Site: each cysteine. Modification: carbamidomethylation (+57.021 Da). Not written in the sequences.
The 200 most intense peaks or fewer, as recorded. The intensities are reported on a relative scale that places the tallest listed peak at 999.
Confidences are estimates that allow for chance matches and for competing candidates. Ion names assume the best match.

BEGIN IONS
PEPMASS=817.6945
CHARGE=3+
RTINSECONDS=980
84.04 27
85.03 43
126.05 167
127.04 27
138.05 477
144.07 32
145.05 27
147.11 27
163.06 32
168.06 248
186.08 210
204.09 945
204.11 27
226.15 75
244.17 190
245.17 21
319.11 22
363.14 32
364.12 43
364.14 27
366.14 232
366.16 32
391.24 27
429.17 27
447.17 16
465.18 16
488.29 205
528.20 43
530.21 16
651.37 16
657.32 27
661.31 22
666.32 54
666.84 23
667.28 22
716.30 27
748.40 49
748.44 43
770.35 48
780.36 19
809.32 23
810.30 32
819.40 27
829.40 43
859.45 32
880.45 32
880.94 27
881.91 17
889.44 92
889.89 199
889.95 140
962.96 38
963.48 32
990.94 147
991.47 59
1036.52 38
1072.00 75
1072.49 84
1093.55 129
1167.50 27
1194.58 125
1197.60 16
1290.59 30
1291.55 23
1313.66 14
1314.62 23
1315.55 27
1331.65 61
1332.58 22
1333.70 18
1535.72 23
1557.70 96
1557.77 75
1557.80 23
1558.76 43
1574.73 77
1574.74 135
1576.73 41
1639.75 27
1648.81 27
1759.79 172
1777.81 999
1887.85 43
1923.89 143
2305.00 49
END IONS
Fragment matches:
84.04 → immonium E-H2O
138.05 → oxonium HexNAc fragment
144.07 → oxonium HexNAc fragment
147.11 → y1+
168.06 → oxonium HexNAc-2H2O
186.08 → oxonium HexNAc-H2O
204.09 → oxonium HexNAc
226.15 → y2-H2O+
244.17 → y2+
245.17 → y2+ iso1
319.11 → int TGC
363.14 → b3-H2O+
364.12 → b3-NH3+
366.14 → oxonium HexHexNAc
391.24 → y3+
447.17 → int TGCQ
465.18 → b4-NH3+
488.29 → y4+
528.20 → oxonium Hex2HexNAc
651.37 → y5+
657.32 → y11-H2O++
666.32 → y11++
748.40 → y6+
809.32 → b7-H2O+
810.30 → b7-NH3+
859.45 → y7-NH3+
990.94 → Y2++
1036.52 → y8+
1072.00 → Y3++
1072.49 → Y3++ iso1
1093.55 → y9+
1167.50 → b10-NH3+
1194.58 → y10+
1313.66 → y11-H2O+
1314.62 → y11-NH3+
1331.65 → y11+
1574.73 → Y0+
1777.81 → Y1+
1923.89 → Y1+Fuc+
2305.00 → Y4+
Best match: ENHTGCQPYPFPK plus an N-glycan near 876 Da; its composition is open (prob. 90%)
Measured neutral mass: 2450.062 Da

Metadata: The material is from Schistosoma haematobium. The sample: run type: fraction series; strain: Egyptian strain; extract: OFFGEL fraction, trypsin digest; fraction: 15. The digestion used trypsin. MS/MS acquired on TripleTOF 5600.